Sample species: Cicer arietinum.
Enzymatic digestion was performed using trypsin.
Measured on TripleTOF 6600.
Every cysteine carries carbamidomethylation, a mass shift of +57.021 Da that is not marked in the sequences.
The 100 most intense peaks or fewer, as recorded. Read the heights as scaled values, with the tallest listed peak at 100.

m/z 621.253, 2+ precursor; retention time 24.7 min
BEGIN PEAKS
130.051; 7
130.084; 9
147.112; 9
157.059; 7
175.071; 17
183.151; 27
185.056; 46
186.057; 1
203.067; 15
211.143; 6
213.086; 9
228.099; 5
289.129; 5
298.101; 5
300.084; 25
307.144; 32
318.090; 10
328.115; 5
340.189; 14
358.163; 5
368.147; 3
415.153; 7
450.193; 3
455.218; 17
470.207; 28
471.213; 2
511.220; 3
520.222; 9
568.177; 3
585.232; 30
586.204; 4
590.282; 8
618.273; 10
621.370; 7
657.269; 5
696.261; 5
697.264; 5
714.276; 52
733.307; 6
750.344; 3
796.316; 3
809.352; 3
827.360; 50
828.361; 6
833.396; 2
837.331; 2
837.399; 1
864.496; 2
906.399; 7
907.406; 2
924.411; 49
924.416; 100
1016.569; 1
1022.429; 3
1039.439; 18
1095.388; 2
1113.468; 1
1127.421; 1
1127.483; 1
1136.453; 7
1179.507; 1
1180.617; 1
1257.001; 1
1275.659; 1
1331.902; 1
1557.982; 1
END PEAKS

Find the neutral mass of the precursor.
A neutral mass of 1240.491 Da follows from (m/z − 1.00728) × 2.

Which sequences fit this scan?
DSDPLEDYCK
Confidence in the match: high

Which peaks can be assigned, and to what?
130.084 y1-NH3, 147.112 y1, 175.071 a2, 183.151 int PL-CO, 185.056 b2-H2O, 186.057 b2-H2O+i, 203.067 b2, 211.143 int PL, 213.086 int DP, 300.084 b3-H2O, 307.144 y2, 318.090 b3, 340.189 int PLE, 358.163 int LED, 415.153 b4, 470.207 y3, 471.213 y3+i, 511.220 y8-H2O²⁺, 520.222 y8²⁺, 585.232 y4, 618.273 int PLEDY, 657.269 b6, 696.261 y5-H2O, 714.276 y5, 809.352 y6-H2O, 827.360 y6, 828.361 y6+i, 906.399 y7-H2O, 907.406 y7-H2O+i, 924.411 y7, 1022.429 y8-NH3, 1039.439 y8, 1095.388 b9

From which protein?
Calvin cycle protein CP12-2, chloroplastic-like (LOC101500634, A0A1S2XTR8), residues 101 to 110.